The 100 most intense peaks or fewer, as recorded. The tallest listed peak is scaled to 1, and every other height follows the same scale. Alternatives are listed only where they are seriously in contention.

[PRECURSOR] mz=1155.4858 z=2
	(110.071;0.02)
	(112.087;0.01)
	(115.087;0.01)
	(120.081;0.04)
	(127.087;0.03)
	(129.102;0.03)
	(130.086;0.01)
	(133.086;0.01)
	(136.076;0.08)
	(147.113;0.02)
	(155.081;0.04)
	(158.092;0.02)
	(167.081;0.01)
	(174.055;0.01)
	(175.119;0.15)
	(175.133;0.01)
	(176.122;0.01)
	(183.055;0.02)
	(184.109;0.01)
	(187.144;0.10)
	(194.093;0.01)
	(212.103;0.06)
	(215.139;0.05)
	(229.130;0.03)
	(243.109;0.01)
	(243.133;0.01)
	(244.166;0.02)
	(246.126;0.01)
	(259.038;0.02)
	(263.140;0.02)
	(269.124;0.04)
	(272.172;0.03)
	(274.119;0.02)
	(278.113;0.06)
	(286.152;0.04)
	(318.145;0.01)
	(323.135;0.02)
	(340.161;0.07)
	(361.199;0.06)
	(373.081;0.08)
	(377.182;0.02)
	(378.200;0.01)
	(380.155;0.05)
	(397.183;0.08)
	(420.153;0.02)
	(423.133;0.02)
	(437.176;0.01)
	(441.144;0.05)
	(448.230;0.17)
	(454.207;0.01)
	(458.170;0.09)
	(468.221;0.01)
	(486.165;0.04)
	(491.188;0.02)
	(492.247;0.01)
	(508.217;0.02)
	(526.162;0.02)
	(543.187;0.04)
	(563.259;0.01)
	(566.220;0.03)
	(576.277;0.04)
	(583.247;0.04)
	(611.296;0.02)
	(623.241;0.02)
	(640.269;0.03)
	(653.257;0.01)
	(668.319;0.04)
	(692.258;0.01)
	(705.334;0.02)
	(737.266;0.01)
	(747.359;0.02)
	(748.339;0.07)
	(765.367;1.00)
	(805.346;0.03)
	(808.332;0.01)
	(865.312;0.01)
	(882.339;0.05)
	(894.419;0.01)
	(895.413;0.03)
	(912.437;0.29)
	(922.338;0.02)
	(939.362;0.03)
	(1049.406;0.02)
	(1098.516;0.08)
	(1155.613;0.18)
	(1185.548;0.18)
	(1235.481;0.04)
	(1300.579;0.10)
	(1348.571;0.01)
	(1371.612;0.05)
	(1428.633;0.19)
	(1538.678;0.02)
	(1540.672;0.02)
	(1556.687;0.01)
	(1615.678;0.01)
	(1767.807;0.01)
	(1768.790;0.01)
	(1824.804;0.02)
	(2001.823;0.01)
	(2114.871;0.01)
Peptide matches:
  C[+39.9949]DNIGPNQGADSWFPGYSWR [likely]
What each peak is: 765.367 -> y6; 912.437 -> y7; 1428.633 -> y12; 1185.548 -> y9; 448.230 -> y3; 175.119 -> y1; 1300.579 -> y10; 458.170 -> a4; 1098.516 -> y8; 373.081 -> b3; 136.076 -> immonium Y; 397.183 -> internal-GPNQ; 748.339 -> y6-NH3; 340.161 -> internal-PNQ; 361.199 -> y2; 212.103 -> internal-PN; 1371.612 -> y11; 882.339 -> b8; 583.247 -> internal-PNQGAD; 120.081 -> immonium F; 269.124 -> internal-GPN; 486.165 -> b4; 668.319 -> y5; 543.187 -> b5; 155.081 -> internal-GP; 939.362 -> b9; 895.413 -> y7-NH3; 127.087 -> internal-GP-CO; 1538.678 -> y13-H2O; 274.119 -> internal-SW; 611.296 -> y4; 526.162 -> b5-NH3; 922.338 -> b9-NH3; 158.092 -> y1-NH3; 259.038 -> b2; 1824.804 -> y16; 747.359 -> y6-H2O; 865.312 -> b8-NH3; 318.145 -> internal-PGY; 112.087 -> immonium R-NH3; 246.126 -> internal-SW-CO; 184.109 -> internal-PN-CO; 243.109 -> internal-NQ; 1556.687 -> y13; 176.122 -> y1 isotope; 894.419 -> y7-H2O; 468.221 -> internal-PNQGA

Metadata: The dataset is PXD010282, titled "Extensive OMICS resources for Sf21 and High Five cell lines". Species in the dataset: Spodoptera frugiperda and Trichoplusia ni. Sample details: strain: Sf21; material: cells; extract: tryptic peptides, high pH reversed-phase prefractionated; method: MaxQuant Andromeda peak list, HCD FTMS. Protease used: trypsin. Fragment peaks have been charge-reduced to 1+ wherever their charge could be determined.